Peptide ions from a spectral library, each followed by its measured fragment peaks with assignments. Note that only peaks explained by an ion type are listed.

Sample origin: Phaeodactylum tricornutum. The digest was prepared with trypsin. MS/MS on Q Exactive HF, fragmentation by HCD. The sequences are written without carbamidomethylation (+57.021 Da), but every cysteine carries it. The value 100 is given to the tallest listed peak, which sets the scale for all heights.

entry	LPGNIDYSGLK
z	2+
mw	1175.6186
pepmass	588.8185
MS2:
127.0869(30) [internal PG-CO] 129.1025(86) [y1-H2O] 130.0867(60) [y1-NH3] 136.0759(60) [Y immonium] 143.1178(31) [internal GL-CO]
147.1130(100) [y1] 155.0818(58) [internal PG] 171.1123(18) [internal GL] 183.1498(33) [a2] 211.1440(18) [b2]
260.1965(25) [y2] 269.1250(68) [internal PGN] 317.2182(38) [y3] 404.2493(39) [y4] 497.2345(18) [internal PGNID]
532.2747(29) [y10^2] 567.3147(51) [y5] 682.3400(63) [y6] 795.4189(26) [y7] 909.4666(22) [y8]
966.4907(95) [y9]
END
P(correct): 99%

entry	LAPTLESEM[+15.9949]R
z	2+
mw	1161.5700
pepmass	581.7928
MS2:
157.1336(48) [a2] 175.1189(52) [y1] 474.2310(40) [y4-CH4SO] 538.2286(33) [y4] 603.2729(51) [y5-CH4SO]
667.2725(43) [y5] 716.3574(100) [y6-CH4SO] 780.3552(61) [y6] 817.4047(94) [y7-CH4SO] 881.3973(55) [y7]
914.4595(52) [y8-CH4SO]
END
P(correct): 99%

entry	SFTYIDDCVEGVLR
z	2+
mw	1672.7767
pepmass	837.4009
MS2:
102.0554(14) [E immonium] 120.0806(80) [F immonium] 133.0431(91) [C(cam) immonium] 136.0759(100) [Y immonium] 175.1192(72) [y1]
201.1244(16) [internal ID-CO] 207.1136(86) [a2] 229.1183(19) [internal ID] 235.1076(57) [b2] 318.1462(84) [b3-H2O]
336.1558(15) [b3] 444.2899(17) [y4] 947.4557(50) [y8] 1062.4904(67) [y9] 1175.5743(45) [y10]
END
P(correct): 90%